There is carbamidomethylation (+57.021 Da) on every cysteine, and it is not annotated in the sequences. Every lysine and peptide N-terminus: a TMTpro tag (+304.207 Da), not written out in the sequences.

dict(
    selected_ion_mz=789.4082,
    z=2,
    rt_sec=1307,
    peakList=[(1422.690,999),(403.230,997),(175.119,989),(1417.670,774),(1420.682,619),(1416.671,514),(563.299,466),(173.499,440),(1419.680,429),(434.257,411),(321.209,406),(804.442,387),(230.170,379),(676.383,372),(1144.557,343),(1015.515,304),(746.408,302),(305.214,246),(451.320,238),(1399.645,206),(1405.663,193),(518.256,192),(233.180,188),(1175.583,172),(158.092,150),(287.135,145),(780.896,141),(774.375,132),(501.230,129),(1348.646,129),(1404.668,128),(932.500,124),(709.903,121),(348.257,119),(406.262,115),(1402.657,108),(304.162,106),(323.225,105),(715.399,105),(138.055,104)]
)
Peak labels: 175.119 -> y1; 304.162 -> y2; 403.230 -> y3; 518.256 -> y4; 774.375 -> y6; 1015.515 -> y8; 1144.557 -> y9; 434.257 -> b1; 563.299 -> b2; 676.383 -> b3; 804.442 -> b4; 932.500 -> b5; 1175.583 -> b7; 158.092 -> y1-NH3; 287.135 -> y2-NH3; 501.230 -> y4-NH3; 406.262 -> a1; 780.896 -> prec-NH3++; 305.214 -> cleaved tag
Matches:
#1 EELQQQDVER, very strong, 99%
PTMs: only the fixed ones
Calculated mass: 1576.8018 Da
Intensity explained: 47%
Bond coverage: 9 of 9
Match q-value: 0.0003
Taxon: Rattus norvegicus
Stretches of unproven order: none

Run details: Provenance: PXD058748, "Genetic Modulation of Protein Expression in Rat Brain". Sample origin: Rattus norvegicus. Conditions of this sample: material: whole brain. Enzyme: trypsin. For these measurements the instrument was Orbitrap Fusion and fragmentation was done by HCD.